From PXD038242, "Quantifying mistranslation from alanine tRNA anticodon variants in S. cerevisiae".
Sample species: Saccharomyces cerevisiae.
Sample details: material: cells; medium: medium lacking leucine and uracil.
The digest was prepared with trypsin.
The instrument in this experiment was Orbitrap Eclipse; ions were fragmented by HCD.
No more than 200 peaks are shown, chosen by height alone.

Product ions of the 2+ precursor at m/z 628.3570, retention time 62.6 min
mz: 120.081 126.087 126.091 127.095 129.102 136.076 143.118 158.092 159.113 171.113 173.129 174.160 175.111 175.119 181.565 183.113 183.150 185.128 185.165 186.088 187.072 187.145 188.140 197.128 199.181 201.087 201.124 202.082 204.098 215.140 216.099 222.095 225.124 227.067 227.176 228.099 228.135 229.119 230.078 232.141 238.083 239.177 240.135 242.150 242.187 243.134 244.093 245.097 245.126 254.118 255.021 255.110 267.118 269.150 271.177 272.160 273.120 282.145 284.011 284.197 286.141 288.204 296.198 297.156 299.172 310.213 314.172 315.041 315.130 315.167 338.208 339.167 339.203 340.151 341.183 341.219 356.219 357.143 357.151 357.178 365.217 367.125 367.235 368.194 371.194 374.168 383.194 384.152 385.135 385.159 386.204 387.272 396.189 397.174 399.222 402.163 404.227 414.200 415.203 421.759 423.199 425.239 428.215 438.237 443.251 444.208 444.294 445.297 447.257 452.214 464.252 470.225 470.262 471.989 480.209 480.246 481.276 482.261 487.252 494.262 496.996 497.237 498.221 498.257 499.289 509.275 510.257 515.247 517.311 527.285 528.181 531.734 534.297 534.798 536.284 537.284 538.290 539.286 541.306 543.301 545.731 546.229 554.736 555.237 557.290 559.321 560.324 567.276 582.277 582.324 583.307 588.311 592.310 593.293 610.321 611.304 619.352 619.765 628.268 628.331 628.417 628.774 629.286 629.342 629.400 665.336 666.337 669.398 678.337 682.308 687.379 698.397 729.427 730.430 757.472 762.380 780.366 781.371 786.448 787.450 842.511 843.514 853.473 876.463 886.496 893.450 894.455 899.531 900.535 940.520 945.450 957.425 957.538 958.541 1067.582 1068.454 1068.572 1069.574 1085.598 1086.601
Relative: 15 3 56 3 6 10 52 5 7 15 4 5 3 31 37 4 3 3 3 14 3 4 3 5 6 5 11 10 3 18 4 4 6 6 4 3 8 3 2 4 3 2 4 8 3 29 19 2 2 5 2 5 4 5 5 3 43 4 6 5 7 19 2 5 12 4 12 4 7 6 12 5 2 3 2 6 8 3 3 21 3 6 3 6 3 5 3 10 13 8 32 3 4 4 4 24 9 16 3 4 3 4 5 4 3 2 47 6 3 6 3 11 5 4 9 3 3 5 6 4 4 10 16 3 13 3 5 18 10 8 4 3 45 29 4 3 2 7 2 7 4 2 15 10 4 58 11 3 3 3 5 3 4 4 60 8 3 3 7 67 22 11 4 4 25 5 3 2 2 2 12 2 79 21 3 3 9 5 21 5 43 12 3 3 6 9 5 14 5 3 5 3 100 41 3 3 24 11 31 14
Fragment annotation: 126.091 is K(ac)-NH3 immonium; 127.095 is K(ac)-NH3 immonium 13C; 143.118 is a2; 158.092 is y1-NH3; 171.113 is b2; 175.119 is y1; 201.124 is internal DL-CO; 216.099 is internal QD-CO; 229.119 is internal DL; 242.150 is internal LQ; 244.093 is internal QD; 245.097 is internal QD 13C; 271.177 is a3; 282.145 is b3-NH3; 284.197 is internal LK[Acetyl]; 286.141 is internal K[Acetyl]D; 288.204 is y2; 299.172 is b3; 357.178 is internal LQD; 365.217 is y6²⁺; 386.204 is a4; 387.272 is y3; 396.189 is b4-H2O; 397.174 is b4-NH3; 399.222 is internal DLK[Acetyl]; 414.200 is b4; 415.203 is b4 13C; 421.759 is y7²⁺; 444.294 is y4; 445.297 is y4 13C; 470.262 is internal LQDL; 499.289 is a5; 509.275 is b5-H2O; 510.257 is b5-NH3; 527.285 is b5; 534.297 is y9-H2O²⁺; 534.798 is y9-H2O²⁺ 13C; 543.301 is y9²⁺; 559.321 is y5; 560.324 is y5 13C; 619.352 is parent-H2O²⁺; 729.427 is y6; 730.430 is y6 13C; 842.511 is y7; 843.514 is y7 13C; 940.520 is y8-NH3; 957.538 is y8; 958.541 is y8 13C; 1067.582 is y9-H2O; 1068.572 is y9-NH3; 1069.574 is y9-NH3 13C; 1085.598 is y9; 1086.601 is y9 13C
Sequence: GLQDLK[Acetyl]DGVLR, probability 99%
Chemical formula: C54H94N16O18
Theoretical neutral mass: 1254.6932 Da
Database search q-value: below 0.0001
Organism: Saccharomyces cerevisiae
Measured neutral mass: 1254.699 Da
Order not fixed by the main ion series: G1-L2